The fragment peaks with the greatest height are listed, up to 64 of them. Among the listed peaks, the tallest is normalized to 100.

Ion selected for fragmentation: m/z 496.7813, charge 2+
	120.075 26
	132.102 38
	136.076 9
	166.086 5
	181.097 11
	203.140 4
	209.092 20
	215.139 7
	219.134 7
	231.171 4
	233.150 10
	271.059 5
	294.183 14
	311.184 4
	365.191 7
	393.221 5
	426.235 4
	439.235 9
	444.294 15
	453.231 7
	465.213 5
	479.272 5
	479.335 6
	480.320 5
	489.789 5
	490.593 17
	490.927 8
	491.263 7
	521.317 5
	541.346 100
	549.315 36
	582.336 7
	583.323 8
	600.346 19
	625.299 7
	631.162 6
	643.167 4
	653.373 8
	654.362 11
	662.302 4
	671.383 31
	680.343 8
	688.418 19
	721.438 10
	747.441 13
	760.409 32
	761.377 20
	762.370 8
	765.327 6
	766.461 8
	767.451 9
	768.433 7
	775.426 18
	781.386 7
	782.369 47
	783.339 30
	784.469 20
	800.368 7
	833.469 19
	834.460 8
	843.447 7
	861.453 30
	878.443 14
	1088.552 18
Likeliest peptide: [-17.0265]-QPLARPNTL
Confidence in the match: very strong
Bonds covered: 6 of 8; From protein: Nuclear pore complex protein Nup155 (NUP155, O75694); Location: 377-385
Marked peaks:
mz,ion
132.102,y1
181.097,a2
209.092,b2
215.139,y2-H2O
233.150,y2
294.183,a3
426.235,y4-H2O
521.317,a5
549.315,b5
582.336,y5-H2O
583.323,y5-NH3
600.346,y5
653.373,y6-H2O
654.362,y6-NH3
671.383,y6
760.409,b7
766.461,y7-H2O
784.469,y7
843.447,b8-H2O
861.453,b8

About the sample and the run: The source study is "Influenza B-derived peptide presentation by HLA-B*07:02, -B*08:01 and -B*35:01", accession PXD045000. The sample derives from Homo sapiens. Peptides analyzed as is, no protease digest. Spectra from Q Exactive.